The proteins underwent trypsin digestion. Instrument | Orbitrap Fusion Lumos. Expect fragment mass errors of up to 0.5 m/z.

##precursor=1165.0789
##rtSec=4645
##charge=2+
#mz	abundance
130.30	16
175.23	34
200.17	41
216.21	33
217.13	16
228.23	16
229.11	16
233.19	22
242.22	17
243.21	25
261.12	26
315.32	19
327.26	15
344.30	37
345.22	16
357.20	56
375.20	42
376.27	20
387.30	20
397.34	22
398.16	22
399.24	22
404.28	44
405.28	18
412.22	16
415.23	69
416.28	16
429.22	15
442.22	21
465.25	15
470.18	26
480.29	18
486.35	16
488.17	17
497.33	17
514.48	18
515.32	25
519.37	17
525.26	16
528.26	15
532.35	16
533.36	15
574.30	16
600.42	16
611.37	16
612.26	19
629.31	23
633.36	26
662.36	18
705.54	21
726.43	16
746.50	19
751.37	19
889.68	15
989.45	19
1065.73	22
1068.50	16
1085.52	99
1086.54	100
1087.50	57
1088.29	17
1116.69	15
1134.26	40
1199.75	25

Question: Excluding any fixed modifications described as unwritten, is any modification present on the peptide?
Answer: No reportable modification.

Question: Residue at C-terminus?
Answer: Residue: arginine (R).

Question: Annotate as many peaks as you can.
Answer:
175.23	y1
404.28	y3
519.37	y4
633.36	y5
746.50	y6
1085.52	y9
216.21	b2
344.30	b3
415.23	b4
629.31	b6
327.26	b3-NH3
397.34	b4-H2O
497.33	b5-NH3
611.37	b6-H2O
612.26	b6-NH3
486.35	a5
387.30	a4 or y3-NH3
416.28	b4+i

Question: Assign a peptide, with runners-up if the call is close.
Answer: SQQAVDLFNQLPQNLNDTQR
Est. probability: 99%
Could also be: none close

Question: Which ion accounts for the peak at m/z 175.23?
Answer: m/z 175.23 is labelled y1, which refers to the last residue (R), charge 1+.